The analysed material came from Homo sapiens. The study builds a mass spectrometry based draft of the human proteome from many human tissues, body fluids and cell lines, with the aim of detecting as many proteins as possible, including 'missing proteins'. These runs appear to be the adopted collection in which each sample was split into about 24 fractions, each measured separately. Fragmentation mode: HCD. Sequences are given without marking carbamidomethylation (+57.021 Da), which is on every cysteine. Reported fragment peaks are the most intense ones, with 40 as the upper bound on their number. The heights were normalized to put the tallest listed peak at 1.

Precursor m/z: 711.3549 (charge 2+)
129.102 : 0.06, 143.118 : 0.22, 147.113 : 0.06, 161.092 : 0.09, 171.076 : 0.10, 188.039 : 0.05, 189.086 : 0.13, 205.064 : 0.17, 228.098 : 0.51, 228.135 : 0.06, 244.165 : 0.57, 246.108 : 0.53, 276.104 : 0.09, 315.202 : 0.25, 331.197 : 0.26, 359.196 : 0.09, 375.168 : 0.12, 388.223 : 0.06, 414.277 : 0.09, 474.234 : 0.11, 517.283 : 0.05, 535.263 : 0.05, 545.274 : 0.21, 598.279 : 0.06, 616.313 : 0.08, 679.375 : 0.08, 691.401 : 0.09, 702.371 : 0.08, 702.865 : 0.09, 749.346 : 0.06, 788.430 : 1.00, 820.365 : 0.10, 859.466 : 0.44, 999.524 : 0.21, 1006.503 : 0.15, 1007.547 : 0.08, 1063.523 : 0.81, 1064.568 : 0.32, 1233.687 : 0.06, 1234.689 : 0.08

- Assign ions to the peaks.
  - y1 +K, 147.113
- y2 +P, 244.165
- y3 +A, 315.202
- y8, 788.430
- y9 +A, 859.466
- y10 +M[Oxidation], 1006.503
- y11 +G, 1063.523
- b2 +ST, 189.086
- b3 +G, 246.108
- b4 +I, 359.196
- y1-H2O, 129.102
- y11-CH4SO, 999.524
- b2-H2O, 171.076
- b3-H2O, 228.098
- a2, 161.092
- a4, 331.197
- GM[Oxidation] internal, 205.064
- GIG internal, 228.135
- GIGM[Oxidation] internal, 375.168
- PGGYV internal, 474.234
- PGGYVA internal, 545.274

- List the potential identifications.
  STGIGM[Oxidation]APGGYVAPK (0.99)

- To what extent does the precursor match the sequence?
  Calc. m/z 711.3583, error -4.8 ppm.

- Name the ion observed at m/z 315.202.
  The peak at m/z 315.202 is assigned to y3, which represents the last 3 residues (APK), charge 1+.

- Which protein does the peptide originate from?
  AP-2 complex subunit beta (AP2B1, P63010), residues 697 to 711.

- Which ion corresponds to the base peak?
  mz=788.430; ion=y8; description=the last 8 residues (PGGYVAPK), charge 1+